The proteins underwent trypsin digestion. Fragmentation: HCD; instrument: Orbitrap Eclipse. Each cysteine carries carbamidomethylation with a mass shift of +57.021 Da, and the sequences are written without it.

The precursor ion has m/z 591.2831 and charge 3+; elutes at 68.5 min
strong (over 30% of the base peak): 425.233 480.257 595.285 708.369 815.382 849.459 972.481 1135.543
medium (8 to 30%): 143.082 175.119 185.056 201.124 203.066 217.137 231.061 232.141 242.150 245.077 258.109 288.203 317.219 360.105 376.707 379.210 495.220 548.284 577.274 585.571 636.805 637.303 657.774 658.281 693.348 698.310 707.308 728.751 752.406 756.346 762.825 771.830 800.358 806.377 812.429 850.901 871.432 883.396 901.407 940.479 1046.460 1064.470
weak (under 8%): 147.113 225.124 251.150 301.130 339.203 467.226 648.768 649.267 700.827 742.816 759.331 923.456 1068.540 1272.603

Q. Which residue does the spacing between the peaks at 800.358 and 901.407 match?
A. Here the gap is 101.049, a match for threonine (T) with its residue mass of 101.048.

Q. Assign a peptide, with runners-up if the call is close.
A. AADELHYTYLDTFGR 99%

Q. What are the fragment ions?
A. 175.119 -> y1, 232.141 -> y2, 379.210 -> y3, 480.257 -> y4, 595.285 -> y5, 708.369 -> y6, 871.432 -> y7, 972.481 -> y8, 1135.543 -> y9, 1272.603 -> y10, 636.805 -> y10^2+, 693.348 -> y11^2+, 815.382 -> y13^2+, 850.901 -> y14^2+, 143.082 -> b2, 258.109 -> b3, 800.358 -> b7, 901.407 -> b8, 1064.470 -> b9, 577.274 -> y5-H2O, 806.377 -> y13-H2O^2+, 883.396 -> b8-H2O, 1046.460 -> b9-H2O, 245.077 -> internal DE, 251.150 -> internal LH, 301.130 -> internal HY, 495.220 -> internal DELH, 637.303 -> y10^2+ isotope

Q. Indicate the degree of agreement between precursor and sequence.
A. The theoretical m/z is 591.2810, which gives an error of +3.5 ppm.